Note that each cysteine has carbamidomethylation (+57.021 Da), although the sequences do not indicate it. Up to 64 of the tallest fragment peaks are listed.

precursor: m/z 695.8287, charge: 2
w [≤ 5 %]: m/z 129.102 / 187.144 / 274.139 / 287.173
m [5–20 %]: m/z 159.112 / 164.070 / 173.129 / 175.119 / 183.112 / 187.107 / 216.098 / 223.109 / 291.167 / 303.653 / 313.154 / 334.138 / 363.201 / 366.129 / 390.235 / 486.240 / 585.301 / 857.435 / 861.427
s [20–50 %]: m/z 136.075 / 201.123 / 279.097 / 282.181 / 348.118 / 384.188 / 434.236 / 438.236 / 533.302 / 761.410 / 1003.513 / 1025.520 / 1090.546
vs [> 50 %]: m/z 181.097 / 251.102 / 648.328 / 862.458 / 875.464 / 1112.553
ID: DYSYTIDVASTR (99%)
Mods: none; Elemental formula: C60H91N15O23; Precursor mass error: +1.2 ppm; Matched intensity: 56%; Backbone bonds with an ion: 9 of 11; Measured neutral mass: 1389.643 Da
Explained peaks: 251.102 a2, 862.458 y8, 1112.553 y10, 648.328 y6, 533.302 y5, 761.410 y7, 279.097 b2, 136.075 immonium Y, 348.118 b3-18, 1025.520 y9, 434.236 y4, 366.129 b3, 175.119 y1, 363.201 y3

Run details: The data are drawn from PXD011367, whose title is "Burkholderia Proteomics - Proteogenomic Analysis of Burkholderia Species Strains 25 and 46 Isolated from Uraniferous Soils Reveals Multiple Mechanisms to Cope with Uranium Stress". The sample comes from Burkholderia sp. H5.7(2011). Sample details: strain: SRS-46; genome: SAMN08567954; material: cells; treatment: untreated (no uranium); dose: 0 µM uranium; time: 1 day; medium: 4 M medium with 0.04% yeast extract. The enzyme used for digestion was trypsin. Mass spectrometer: Q Exactive.